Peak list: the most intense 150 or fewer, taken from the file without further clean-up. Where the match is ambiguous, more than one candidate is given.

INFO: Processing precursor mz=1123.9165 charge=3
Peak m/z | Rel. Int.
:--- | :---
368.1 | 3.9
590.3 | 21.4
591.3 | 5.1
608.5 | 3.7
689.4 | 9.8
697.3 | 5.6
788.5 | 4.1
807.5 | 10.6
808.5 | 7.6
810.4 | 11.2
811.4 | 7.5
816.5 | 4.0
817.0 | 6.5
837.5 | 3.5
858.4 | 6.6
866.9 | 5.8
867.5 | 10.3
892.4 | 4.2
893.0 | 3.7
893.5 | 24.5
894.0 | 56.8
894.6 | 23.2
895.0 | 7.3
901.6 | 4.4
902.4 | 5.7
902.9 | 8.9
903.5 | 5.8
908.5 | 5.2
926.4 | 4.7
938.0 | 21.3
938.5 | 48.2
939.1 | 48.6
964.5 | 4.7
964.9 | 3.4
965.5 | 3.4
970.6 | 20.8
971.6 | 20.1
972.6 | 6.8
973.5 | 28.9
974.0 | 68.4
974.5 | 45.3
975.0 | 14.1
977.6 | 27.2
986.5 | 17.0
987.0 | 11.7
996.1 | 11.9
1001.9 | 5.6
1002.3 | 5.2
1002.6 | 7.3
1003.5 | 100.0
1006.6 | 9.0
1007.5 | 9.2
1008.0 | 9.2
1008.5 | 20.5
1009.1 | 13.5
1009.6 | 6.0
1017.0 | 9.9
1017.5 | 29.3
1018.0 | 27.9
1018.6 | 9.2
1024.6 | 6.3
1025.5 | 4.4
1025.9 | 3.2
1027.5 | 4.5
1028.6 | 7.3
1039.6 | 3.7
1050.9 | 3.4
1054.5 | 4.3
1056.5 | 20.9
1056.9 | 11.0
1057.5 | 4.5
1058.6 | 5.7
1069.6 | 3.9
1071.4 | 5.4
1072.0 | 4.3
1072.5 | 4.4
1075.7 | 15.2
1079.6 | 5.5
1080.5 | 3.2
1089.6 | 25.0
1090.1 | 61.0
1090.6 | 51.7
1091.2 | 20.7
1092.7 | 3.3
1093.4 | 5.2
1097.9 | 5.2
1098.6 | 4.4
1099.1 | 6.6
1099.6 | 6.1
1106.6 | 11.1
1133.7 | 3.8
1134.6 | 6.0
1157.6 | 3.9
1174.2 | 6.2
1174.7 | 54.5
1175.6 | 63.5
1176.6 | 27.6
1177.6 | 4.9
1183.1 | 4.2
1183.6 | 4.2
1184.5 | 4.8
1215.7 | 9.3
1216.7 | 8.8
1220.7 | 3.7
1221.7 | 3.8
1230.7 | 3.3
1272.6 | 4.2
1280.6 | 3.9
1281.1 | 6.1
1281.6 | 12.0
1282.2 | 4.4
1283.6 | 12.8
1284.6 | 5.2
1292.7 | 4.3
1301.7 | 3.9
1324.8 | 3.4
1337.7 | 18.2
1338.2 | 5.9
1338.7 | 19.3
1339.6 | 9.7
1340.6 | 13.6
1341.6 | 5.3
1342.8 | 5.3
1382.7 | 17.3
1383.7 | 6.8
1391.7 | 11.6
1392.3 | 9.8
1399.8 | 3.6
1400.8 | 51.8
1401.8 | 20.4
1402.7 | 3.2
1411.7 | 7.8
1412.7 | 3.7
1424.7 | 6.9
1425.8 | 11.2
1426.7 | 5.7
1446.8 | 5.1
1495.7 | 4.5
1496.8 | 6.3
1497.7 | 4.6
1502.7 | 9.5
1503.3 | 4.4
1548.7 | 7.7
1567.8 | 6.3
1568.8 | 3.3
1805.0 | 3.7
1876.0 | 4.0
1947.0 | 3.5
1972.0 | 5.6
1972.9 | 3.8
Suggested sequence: (tmtpro)-VVDITGQVVTEDATAAASYPAPVITDIYGE
Match confidence: 0.90
Molecular formula: C144[13C]7H238N32[15N]2O52
Intensity explained: 19%
Bond coverage: 10 of 29
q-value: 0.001
Observed mass: 3368.728 Da
Explained peaks:
974.0,b17 2+
1174.7,y11
938.5,b16 2+
1089.6,b19-H2O 2+
893.5,b15-H2O 2+
590.3,a3
1337.7,y12
810.4,y7
1017.0,b18 2+
1215.7,b9
1006.6,y9
902.9,b15 2+
1216.7,b9 iso1
811.4,y7 iso1
1424.7,y13
697.3,y6
1495.7,y14
368.1,y3

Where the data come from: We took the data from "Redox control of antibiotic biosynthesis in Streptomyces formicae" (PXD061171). The sample was obtained from Streptomyces formicae. Sample conditions: material: whole-cell biomass; medium: SFM agar; time: 5 days growth. The enzyme used for digestion was trypsin. Data were collected with CID fragmentation on Orbitrap Eclipse. Fragment masses are of low resolution, good to about 0.5 m/z.